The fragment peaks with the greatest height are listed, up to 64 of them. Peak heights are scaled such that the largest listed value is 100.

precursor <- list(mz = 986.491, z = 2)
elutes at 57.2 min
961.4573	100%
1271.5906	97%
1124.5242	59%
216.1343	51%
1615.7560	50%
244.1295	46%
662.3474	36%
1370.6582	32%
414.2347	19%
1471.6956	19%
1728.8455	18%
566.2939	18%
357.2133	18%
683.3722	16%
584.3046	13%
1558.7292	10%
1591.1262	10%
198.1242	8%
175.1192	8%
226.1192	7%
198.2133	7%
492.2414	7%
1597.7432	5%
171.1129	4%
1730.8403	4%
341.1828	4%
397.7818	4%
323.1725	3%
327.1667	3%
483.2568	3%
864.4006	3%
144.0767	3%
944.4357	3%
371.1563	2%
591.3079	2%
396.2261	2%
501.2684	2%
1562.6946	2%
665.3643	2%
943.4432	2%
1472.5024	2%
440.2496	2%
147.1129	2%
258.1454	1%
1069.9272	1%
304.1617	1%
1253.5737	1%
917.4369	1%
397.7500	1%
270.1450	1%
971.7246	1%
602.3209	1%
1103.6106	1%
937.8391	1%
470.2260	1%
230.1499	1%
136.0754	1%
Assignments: y1 +R 175.1192, y2 +E 304.1617, y4 +ST 492.2414, y5 +V 591.3079, y6 +A 662.3474, y8 +SD 864.4006, y9 +P 961.4573, y10 +Y 1124.5242, y11 +F 1271.5906, y12 +V 1370.6582, y13 +T 1471.6956, y14 +S 1558.7292, y15 +G 1615.7560, y16 +I 1728.8455, b2 +(+57.02)-SV 244.1295, b3 +I 357.2133, b4 +G 414.2347, b5 +S 501.2684, b6 +T 602.3209, y9-H2O 943.4432, y9-NH3 944.4357, y11-H2O 1253.5737, y15-H2O 1597.7432, b2-H2O 226.1192, b4-H2O 396.2261, b5-H2O 483.2568, b6-H2O 584.3046, b7-H2O 683.3722, a2 216.1343, int(IG) 171.1129, int(IGS) 258.1454, int(PSDA) 371.1563, int(PSDAV) 470.2260, imm Y 136.0754
Putative peptide: (+57.02)-SVIGSTVFYPSDAVSTER
Estimated confidence: 70%

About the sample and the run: The biological source of the sample is Schistosoma mansoni. Experimental condition: material: esophageal fragment; time: adult, 45 days after mouse infection. The proteins underwent trypsin digestion.